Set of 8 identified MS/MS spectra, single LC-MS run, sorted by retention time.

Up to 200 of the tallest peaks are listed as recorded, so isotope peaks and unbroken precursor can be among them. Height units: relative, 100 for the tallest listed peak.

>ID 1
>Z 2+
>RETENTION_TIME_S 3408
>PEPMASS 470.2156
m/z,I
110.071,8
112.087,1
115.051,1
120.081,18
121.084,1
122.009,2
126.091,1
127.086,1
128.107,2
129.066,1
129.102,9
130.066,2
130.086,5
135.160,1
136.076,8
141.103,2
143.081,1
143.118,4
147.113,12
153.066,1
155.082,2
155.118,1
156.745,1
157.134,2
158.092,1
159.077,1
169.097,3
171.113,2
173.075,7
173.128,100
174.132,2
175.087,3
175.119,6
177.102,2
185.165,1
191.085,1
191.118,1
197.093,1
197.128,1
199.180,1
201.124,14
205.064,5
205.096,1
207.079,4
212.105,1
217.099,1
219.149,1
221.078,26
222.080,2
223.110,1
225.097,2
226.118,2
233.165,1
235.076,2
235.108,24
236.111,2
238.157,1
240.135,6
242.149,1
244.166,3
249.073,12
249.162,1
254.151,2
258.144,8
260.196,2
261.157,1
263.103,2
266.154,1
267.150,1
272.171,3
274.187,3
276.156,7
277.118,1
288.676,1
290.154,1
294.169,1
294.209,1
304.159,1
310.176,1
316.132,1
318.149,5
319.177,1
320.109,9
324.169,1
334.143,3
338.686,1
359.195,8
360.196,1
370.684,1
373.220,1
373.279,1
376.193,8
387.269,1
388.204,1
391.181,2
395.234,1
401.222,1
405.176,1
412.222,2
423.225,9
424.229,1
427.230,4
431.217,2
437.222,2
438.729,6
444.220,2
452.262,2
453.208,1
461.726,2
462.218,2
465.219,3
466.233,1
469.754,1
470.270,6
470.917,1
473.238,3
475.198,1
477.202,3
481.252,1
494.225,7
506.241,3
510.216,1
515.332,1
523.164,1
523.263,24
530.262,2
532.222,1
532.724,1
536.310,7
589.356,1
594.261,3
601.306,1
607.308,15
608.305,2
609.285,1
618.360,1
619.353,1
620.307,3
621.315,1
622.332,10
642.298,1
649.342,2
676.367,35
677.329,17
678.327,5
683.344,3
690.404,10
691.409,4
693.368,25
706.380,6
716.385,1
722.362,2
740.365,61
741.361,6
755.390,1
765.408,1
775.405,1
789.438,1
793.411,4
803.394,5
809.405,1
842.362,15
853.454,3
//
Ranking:
1. DFGFNPDK (90%)
Assigned peaks: 120.08 (imm. F), 121.08 (imm. F M+1), 129.10 (y1-H2O), 130.09 (y1-NH3), 147.11 (y1), 235.11 (a2), 236.11 (a2 M+1), 263.10 (b2), 359.20 (y3), 360.20 (y3 M+1), 473.24 (y4), 620.31 (y5), 621.32 (y5 M+1), 677.33 (y6), 678.33 (y6 M+1)
Another precursor seems to contribute: SLGM[Oxidation]IFEK (2+, m/z 470.74): 201.12 (b2), 258.14 (b3), 276.16 (y2), 423.23 (y3), 536.31 (y4), 683.34 (y5), 740.37 (y6), 853.45 (y7)

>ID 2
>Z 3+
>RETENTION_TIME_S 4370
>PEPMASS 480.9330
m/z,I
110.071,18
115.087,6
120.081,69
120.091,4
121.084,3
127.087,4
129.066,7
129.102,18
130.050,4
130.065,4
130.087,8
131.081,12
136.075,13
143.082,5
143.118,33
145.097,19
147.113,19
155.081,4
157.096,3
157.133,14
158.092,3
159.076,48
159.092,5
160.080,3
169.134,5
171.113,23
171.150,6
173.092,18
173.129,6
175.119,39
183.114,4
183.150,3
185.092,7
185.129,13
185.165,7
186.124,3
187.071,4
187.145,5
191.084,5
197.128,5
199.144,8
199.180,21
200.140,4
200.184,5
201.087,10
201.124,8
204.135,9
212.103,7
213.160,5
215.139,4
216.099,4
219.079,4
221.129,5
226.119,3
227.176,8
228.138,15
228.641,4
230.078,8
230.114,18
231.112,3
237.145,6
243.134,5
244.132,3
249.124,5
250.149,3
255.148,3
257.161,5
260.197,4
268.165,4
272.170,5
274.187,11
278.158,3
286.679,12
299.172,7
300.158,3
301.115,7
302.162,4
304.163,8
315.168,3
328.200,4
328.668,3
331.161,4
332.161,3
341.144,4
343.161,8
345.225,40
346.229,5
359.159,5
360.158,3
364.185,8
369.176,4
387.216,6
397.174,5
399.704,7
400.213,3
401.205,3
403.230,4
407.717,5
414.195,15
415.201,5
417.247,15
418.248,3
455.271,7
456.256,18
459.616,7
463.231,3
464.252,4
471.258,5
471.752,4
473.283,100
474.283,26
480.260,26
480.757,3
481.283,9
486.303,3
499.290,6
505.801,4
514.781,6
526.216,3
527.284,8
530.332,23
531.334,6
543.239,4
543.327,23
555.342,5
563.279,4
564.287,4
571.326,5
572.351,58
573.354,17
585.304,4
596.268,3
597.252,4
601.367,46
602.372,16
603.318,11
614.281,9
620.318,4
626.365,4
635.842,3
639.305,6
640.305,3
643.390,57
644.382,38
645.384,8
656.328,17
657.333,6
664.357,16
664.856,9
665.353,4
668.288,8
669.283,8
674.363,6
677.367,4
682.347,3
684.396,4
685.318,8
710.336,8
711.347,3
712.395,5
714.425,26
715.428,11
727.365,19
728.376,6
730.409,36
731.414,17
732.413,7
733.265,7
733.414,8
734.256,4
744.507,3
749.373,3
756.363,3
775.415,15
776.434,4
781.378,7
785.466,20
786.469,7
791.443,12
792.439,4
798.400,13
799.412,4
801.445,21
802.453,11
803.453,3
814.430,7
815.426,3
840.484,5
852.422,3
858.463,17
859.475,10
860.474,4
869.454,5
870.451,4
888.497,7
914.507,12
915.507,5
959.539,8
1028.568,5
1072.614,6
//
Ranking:
1. LANDIEAAAVQAVR (99%)
Assigned peaks: 157.13 (a2), 158.09 (y1-NH3), 175.12 (y1), 185.13 (b2), 237.15 (y4²⁺), 257.16 (y2-NH3), 274.19 (y2), 286.68 (y5²⁺), 299.17 (b3), 301.12 (int AND), 328.20 (y3-NH3), 343.16 (int NDI), 345.23 (y3), 346.23 (y3 M+1), 397.17 (b4-NH3), 414.20 (b4), 415.20 (b4 M+1), 455.27 (y4-H2O), 456.26 (y4-NH3), 473.28 (y4), 474.28 (y4 M+1), 499.29 (a5), 527.28 (b5), 572.35 (y5), 573.35 (y5 M+1), 620.32 (y12-NH3²⁺), 626.37 (y6-NH3), 639.31 (b6-NH3), 640.31 (b6-NH3 M+1), 643.39 (y6), 656.33 (b6), 657.33 (b6 M+1), 664.36 (y13²⁺), 664.86 (y13²⁺ M+1), 665.35 (y13²⁺ M+2), 710.34 (b7-NH3), 714.43 (y7), 715.43 (y7 M+1), 727.37 (b7), 781.38 (b8-NH3), 785.47 (y8), 786.47 (y8 M+1), 798.40 (b8), 914.51 (y9), 915.51 (y9 M+1)
Another precursor seems to contribute: TAVVLALTAYGVHK (3+, m/z 481.62): 147.11 (y1), 173.09 (b2), 674.36 (y6), 775.42 (y7), 888.50 (y8), 1072.61 (y10)

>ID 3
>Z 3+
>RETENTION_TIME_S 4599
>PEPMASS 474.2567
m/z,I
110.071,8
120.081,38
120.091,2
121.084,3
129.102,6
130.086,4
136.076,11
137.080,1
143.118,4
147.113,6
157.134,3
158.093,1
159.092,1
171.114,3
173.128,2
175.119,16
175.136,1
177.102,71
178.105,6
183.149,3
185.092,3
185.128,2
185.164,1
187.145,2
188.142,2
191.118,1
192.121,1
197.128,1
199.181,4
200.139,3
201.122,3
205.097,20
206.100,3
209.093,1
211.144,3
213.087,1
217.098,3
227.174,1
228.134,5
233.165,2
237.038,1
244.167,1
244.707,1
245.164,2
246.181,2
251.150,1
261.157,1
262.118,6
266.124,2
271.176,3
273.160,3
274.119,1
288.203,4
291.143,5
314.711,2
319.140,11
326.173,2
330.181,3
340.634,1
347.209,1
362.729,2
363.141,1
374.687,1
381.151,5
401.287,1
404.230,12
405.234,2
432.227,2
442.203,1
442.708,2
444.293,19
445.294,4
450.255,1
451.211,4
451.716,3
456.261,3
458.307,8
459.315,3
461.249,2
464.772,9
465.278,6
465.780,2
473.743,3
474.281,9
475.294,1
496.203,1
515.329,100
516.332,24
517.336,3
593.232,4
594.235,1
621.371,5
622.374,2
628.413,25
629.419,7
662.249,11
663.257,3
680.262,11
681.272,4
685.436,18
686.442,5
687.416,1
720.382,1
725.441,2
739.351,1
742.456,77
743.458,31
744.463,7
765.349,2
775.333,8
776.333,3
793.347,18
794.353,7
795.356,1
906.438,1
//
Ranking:
1. HQDPDSLIAGVLR (99%)
Assigned peaks: 110.07 (imm. H), 158.09 (y1-NH3), 175.12 (y1), 228.13 (int AGV), 266.12 (b2), 271.18 (y2-NH3), 288.20 (y2), 314.71 (y6²⁺), 340.63 (b6²⁺), 363.14 (b3-H2O), 381.15 (b3), 444.29 (y4), 445.29 (y4 M+1), 515.33 (y5), 516.33 (y5 M+1), 517.34 (y5 M+2), 593.23 (b5), 594.24 (b5 M+1), 628.41 (y6), 629.42 (y6 M+1), 662.25 (b6-H2O), 663.26 (b6-H2O M+1), 680.26 (b6), 765.35 (a7), 775.33 (b7-H2O), 776.33 (b7-H2O M+1), 793.35 (b7), 794.35 (b7 M+1), 795.36 (b7 M+2), 906.44 (b8)
Another precursor seems to contribute: GFGGIGGILR (2+, m/z 473.78): 205.10 (b2), 262.12 (b3), 319.14 (b4), 401.29 (y3), 432.23 (b5), 458.31 (y4), 685.44 (y7), 742.46 (y8)

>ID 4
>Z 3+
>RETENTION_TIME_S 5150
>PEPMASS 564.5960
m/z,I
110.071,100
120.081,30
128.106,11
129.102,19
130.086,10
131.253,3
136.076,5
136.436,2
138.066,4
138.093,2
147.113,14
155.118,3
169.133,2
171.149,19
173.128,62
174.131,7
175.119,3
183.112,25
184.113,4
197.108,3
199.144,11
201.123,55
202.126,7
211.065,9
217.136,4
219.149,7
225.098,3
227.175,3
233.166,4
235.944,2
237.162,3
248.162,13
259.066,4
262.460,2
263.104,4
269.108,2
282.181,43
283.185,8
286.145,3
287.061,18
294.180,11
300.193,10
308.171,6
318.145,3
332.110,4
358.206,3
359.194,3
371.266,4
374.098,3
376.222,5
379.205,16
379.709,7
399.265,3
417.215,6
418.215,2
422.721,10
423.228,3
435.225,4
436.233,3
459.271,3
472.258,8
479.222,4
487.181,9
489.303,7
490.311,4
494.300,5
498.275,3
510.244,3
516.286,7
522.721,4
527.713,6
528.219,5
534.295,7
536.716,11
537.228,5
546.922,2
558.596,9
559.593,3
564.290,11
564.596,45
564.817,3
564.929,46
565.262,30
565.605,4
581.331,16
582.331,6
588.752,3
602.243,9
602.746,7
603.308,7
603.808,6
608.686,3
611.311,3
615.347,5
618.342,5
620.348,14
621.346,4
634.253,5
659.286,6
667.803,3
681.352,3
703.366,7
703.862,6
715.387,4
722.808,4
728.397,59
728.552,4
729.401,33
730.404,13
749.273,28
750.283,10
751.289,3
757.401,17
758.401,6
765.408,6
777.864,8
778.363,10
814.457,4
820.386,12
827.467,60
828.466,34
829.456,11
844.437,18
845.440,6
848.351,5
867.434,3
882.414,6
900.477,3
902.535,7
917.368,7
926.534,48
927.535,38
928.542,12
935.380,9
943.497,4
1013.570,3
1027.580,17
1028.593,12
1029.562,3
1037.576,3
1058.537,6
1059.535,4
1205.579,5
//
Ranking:
1. HC[Methylthio]SLFDVSHMLQTK (99%)
Assigned peaks: 110.07 (imm. H), 120.08 (imm. F), 129.10 (y1-H2O), 130.09 (y1-NH3), 147.11 (y1), 248.16 (y2), 259.07 (a2), 287.06 (b2), 358.21 (y3-H2O), 359.19 (y3-NH3), 374.10 (b3), 376.22 (y3), 379.21 (y6²⁺), 379.71 (y6²⁺ M+1), 422.72 (y7²⁺), 472.26 (y8²⁺), 487.18 (b4), 489.30 (y4), 527.71 (b9-H2O²⁺), 528.22 (b9-H2O²⁺ M+1), 536.72 (b9²⁺), 558.60 (parent-H2O³⁺), 564.60 (parent³⁺), 564.93 (parent³⁺ M+1), 565.26 (parent³⁺ M+2), 602.24 (b10²⁺), 602.75 (b10²⁺ M+1), 603.31 (y10²⁺), 603.81 (y10²⁺ M+1), 620.35 (y5), 621.35 (y5 M+1), 634.25 (b5), 703.37 (y12²⁺), 703.86 (y12²⁺ M+1), 722.81 (b12²⁺), 749.27 (b6), 757.40 (y6), 758.40 (y6 M+1), 777.86 (y13²⁺), 778.36 (y13²⁺ M+1), 844.44 (y7), 845.44 (y7 M+1), 848.35 (b7), 917.37 (b8-H2O), 935.38 (b8), 943.50 (y8), 1058.54 (y9), 1059.54 (y9 M+1), 1205.58 (y10)
Another precursor seems to contribute: VTVVFSTVFK (2+, m/z 563.83): 201.12 (b2), 294.18 (y2), 300.19 (b3), 399.27 (b4), 494.30 (y4), 581.33 (y5), 728.40 (y6), 827.47 (y7), 926.53 (y8), 1027.58 (y9)

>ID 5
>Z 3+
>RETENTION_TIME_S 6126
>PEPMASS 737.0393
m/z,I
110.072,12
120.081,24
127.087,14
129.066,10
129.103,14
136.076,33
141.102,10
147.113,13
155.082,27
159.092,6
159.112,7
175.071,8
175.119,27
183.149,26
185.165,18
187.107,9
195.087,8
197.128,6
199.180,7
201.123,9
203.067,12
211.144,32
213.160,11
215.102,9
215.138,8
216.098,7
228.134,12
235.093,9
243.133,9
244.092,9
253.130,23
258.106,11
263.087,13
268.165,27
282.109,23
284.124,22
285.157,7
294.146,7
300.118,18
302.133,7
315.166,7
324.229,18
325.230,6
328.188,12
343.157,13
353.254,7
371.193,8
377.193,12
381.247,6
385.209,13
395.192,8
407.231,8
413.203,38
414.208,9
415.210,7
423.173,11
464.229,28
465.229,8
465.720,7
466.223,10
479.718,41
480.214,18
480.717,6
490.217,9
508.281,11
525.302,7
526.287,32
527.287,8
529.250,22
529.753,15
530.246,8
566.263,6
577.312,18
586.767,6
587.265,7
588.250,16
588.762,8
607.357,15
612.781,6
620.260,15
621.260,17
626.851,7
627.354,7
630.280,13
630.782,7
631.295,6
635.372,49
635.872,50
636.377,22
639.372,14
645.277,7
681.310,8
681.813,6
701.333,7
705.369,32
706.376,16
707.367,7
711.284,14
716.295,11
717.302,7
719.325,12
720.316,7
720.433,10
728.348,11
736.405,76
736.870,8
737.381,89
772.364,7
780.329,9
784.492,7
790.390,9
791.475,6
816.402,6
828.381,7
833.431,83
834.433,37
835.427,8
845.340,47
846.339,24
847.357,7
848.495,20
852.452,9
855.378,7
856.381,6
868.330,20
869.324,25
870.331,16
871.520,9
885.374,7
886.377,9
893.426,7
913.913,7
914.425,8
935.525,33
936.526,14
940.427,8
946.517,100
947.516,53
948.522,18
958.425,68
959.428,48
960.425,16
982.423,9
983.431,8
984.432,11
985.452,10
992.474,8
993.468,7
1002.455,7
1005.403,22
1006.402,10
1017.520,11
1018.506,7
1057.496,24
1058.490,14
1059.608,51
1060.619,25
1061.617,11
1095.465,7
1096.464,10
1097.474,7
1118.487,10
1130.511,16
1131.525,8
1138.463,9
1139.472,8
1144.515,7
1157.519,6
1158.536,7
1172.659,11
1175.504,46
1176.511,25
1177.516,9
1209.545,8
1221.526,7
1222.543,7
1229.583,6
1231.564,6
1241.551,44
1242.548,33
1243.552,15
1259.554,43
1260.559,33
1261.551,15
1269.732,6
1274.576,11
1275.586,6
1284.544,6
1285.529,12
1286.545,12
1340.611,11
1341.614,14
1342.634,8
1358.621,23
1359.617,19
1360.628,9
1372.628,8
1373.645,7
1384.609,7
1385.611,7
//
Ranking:
1. KGEPISC[Methylthio]EDLGVSGALTVLM[Oxidation]K (90%)
Assigned peaks: 129.10 (y1-H2O), 147.11 (y1), 294.15 (y2), 315.17 (b3), 395.19 (b4-NH3), 407.23 (y3), 508.28 (b5-NH3), 525.30 (b5), 588.25 (b11²⁺), 607.36 (y5), 681.31 (b13²⁺), 681.81 (b13²⁺ M+1), 720.43 (y6), 784.49 (y8-CH4SO), 790.39 (y15-H2O²⁺), 791.48 (y7), 848.50 (y8), 871.52 (y9-CH4SO), 893.43 (b18-NH3²⁺), 935.53 (y9), 936.53 (y9 M+1), 1005.40 (b9), 1006.40 (b9 M+1), 1118.49 (b10), 1175.50 (b11), 1176.51 (b11 M+1), 1177.52 (b11 M+2), 1274.58 (b12), 1275.59 (b12 M+1)
Another precursor seems to contribute: DSPLLLQQISAMR (2+, m/z 736.40): 175.12 (y1), 203.07 (b2), 300.12 (b3), 413.20 (b4), 464.23 (y4), 526.29 (b5), 577.31 (y5), 639.37 (b6), 705.37 (y6), 833.43 (y7), 946.52 (y8), 1269.73 (y11)

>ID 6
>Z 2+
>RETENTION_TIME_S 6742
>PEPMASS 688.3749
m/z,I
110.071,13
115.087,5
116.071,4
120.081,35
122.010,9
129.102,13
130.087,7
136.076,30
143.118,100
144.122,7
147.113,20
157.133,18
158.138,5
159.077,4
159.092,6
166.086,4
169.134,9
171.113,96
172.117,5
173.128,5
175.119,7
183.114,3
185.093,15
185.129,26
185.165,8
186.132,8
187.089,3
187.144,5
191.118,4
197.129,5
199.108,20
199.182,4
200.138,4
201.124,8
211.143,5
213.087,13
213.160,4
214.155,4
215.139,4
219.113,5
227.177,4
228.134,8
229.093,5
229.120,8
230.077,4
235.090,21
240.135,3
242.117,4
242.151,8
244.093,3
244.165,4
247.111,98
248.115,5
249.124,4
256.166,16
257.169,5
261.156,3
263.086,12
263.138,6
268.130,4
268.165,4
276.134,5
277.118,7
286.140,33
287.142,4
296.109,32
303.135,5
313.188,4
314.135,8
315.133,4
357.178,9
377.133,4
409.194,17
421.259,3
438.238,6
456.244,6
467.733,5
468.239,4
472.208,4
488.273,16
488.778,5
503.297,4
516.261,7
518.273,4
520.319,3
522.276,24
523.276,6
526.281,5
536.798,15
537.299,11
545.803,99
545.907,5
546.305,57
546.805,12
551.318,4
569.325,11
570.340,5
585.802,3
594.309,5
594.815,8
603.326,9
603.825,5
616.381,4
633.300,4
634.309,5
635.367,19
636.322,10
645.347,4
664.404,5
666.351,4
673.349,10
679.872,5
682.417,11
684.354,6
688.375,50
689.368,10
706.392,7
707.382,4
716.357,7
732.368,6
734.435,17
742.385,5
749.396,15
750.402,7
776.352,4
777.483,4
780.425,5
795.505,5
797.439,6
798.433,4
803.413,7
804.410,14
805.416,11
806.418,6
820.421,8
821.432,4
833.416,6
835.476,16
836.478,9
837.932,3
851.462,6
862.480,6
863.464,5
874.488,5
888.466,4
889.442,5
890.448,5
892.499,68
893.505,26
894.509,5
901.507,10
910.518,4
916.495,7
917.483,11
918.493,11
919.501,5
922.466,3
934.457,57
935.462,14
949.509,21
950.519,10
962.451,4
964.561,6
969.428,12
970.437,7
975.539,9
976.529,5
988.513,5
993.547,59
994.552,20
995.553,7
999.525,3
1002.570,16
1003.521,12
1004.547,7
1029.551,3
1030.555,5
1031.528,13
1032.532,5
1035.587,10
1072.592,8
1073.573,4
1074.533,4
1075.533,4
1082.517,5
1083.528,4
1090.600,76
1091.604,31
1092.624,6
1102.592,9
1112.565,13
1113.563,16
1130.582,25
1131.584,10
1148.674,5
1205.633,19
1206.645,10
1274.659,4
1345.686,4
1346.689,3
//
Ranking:
1. GLDPTGTVILLC[Methylthio]K (99%)
Assigned peaks: 129.10 (y1-H2O), 130.09 (y1-NH3), 143.12 (a2), 144.12 (a2 M+1), 147.11 (y1), 159.08 (int TG), 171.11 (b2), 172.12 (b2 M+1), 173.13 (int TV-CO), 183.11 (int TV-H2O), 185.09 (int DP-CO), 185.17 (int VI-CO), 199.11 (int PT), 199.18 (int IL-CO), 201.12 (int TV), 213.09 (int DP), 213.16 (int VI), 227.18 (int IL), 229.12 (int LD), 268.13 (b3-H2O), 286.14 (b3), 287.14 (b3 M+1), 296.11 (y2), 314.14 (int DPT), 357.18 (int PTGT), 409.19 (y3), 438.24 (y8-NH3²⁺), 456.24 (int PTGTV), 488.27 (y9-H2O²⁺), 488.78 (y9-H2O²⁺ M+1), 522.28 (y4), 523.28 (y4 M+1), 536.80 (y10-H2O²⁺), 537.30 (y10-H2O²⁺ M+1), 545.80 (y10²⁺), 546.31 (y10²⁺ M+1), 546.81 (y10²⁺ M+2), 594.31 (y11-H2O²⁺), 635.37 (y5), 688.38 (parent²⁺), 734.44 (y6), 835.48 (y7), 836.48 (y7 M+1), 874.49 (y8-H2O), 892.50 (y8), 893.51 (y8 M+1), 894.51 (y8 M+2), 975.54 (y9-H2O), 976.53 (y9-NH3), 993.55 (y9), 994.55 (y9 M+1), 995.55 (y9 M+2), 1072.59 (y10-H2O), 1073.57 (y10-NH3), 1090.60 (y10), 1091.60 (y10 M+1), 1205.63 (y11), 1206.65 (y11 M+1)

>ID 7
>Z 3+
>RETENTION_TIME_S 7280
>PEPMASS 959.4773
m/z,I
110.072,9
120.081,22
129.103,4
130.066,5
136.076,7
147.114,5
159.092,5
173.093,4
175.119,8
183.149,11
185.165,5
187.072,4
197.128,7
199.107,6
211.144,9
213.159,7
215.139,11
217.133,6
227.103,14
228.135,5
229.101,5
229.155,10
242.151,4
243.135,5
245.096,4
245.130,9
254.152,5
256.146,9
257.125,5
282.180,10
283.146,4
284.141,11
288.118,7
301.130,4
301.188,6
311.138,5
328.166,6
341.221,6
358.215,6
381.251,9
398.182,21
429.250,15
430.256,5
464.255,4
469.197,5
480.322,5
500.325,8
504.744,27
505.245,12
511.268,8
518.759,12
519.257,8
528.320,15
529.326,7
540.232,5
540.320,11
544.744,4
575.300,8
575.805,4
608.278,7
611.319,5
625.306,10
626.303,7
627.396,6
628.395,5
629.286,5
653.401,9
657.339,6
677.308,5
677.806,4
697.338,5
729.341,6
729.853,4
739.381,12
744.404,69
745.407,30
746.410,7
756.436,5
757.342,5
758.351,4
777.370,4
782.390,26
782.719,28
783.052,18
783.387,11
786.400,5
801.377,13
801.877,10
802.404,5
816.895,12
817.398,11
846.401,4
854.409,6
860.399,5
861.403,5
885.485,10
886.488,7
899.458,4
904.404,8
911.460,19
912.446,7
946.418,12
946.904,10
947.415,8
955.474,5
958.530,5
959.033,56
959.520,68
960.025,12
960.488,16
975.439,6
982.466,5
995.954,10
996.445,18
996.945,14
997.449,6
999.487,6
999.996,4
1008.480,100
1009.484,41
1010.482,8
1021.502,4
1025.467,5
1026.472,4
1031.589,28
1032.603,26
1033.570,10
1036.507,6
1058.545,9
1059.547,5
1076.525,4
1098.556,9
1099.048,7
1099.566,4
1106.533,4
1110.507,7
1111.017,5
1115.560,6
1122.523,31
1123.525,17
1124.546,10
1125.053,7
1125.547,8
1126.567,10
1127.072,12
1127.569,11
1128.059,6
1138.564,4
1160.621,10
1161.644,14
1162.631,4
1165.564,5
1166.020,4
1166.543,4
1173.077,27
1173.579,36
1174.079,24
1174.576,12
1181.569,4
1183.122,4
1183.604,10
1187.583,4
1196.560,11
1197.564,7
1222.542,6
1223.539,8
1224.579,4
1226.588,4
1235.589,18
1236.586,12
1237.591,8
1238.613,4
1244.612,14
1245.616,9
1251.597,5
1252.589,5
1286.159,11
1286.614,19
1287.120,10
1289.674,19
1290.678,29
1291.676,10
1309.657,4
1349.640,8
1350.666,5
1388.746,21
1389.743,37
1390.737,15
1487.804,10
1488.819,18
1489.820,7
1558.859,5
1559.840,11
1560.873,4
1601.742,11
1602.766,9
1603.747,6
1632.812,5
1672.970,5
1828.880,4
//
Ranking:
1. VLQQALEEFGEPWNLNPGDGAFYGPK (90%)
Assigned peaks: 120.08 (imm. F), 129.10 (y1-H2O), 136.08 (imm. Y), 147.11 (y1), 159.09 (imm. W), 185.17 (a2), 213.16 (b2), 301.19 (y3), 341.22 (b3), 398.18 (int PWN), 464.26 (y4), 504.74 (y10²⁺), 505.25 (y10²⁺ M+1), 511.27 (int PWNL), 540.32 (b5), 611.32 (y5), 625.31 (int PWNLN), 653.40 (b6), 739.38 (y7), 816.90 (y15²⁺), 817.40 (y15²⁺ M+1), 854.41 (y8), 1008.48 (y10), 1009.48 (y10 M+1), 1010.48 (y10 M+2), 1058.55 (b9), 1059.55 (b9 M+1), 1098.56 (b10-NH3), 1099.57 (b10-NH3 M+1), 1115.56 (b10), 1122.52 (y11), 1123.53 (y11 M+1), 1226.59 (b11-H2O), 1235.59 (y12), 1236.59 (y12 M+1), 1237.59 (y12 M+2), 1244.61 (b11), 1245.62 (b11 M+1), 1349.64 (y13), 1632.81 (y15)

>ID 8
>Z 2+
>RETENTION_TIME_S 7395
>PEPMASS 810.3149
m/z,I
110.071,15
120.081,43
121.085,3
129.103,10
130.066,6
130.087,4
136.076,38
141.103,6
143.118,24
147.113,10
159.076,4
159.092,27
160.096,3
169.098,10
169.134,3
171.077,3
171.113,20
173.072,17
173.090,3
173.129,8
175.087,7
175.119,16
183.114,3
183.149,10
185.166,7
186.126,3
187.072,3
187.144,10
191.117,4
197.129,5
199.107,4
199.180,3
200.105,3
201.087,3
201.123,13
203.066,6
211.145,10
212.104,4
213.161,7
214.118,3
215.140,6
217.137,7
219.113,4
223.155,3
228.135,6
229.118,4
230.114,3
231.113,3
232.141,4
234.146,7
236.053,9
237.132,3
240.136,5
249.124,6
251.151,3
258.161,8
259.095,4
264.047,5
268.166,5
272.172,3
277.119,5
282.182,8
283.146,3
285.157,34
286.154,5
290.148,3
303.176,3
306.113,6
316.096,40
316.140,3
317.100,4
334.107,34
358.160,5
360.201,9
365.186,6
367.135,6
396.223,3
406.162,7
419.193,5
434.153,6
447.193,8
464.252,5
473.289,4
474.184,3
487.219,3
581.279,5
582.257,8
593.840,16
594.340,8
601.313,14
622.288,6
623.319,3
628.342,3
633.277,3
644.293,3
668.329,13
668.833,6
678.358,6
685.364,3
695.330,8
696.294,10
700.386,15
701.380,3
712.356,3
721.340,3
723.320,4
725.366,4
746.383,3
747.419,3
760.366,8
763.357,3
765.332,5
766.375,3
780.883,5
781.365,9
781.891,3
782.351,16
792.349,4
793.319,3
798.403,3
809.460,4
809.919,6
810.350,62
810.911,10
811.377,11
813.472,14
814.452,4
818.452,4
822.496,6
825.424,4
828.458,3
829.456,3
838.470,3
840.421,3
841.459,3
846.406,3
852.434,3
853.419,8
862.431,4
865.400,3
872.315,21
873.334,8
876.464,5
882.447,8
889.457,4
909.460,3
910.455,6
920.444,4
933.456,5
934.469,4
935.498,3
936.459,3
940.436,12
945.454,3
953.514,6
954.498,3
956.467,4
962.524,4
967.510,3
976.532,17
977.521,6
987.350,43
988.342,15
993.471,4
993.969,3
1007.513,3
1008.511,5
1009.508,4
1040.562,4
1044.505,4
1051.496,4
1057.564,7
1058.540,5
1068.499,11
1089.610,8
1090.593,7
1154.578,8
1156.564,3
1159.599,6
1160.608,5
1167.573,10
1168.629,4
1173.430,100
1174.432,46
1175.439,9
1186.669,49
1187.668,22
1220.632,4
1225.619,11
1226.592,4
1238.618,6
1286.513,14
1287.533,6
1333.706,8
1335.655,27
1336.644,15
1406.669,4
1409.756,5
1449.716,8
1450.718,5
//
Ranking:
1. DSMIWDC[Methylthio]TC[Methylthio]IGAGR (99%)
Assigned peaks: 159.09 (imm. W), 160.10 (imm. W M+1), 175.12 (y1), 203.07 (b2), 232.14 (y2), 286.15 (y3-NH3), 303.18 (y3), 306.11 (a3), 316.10 (b3-H2O), 317.10 (b3-H2O M+1), 334.11 (b3), 360.20 (y4), 419.19 (a4), 447.19 (b4), 633.28 (b5), 987.35 (y9), 1173.43 (y10), 1174.43 (y10 M+1), 1175.44 (y10 M+2), 1286.51 (y11)

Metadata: The sample material stems from Rattus norvegicus. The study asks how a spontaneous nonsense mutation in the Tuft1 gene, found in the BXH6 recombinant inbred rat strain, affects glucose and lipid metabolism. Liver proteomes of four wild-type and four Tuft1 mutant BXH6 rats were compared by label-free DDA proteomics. Sample conditions: strain: BXH6 recombinant inbred; material: liver; genotype: Tuft1 nonsense mutant. The digest was prepared with trypsin. Fragmentation by HCD; spectra measured on Orbitrap Exploris 480.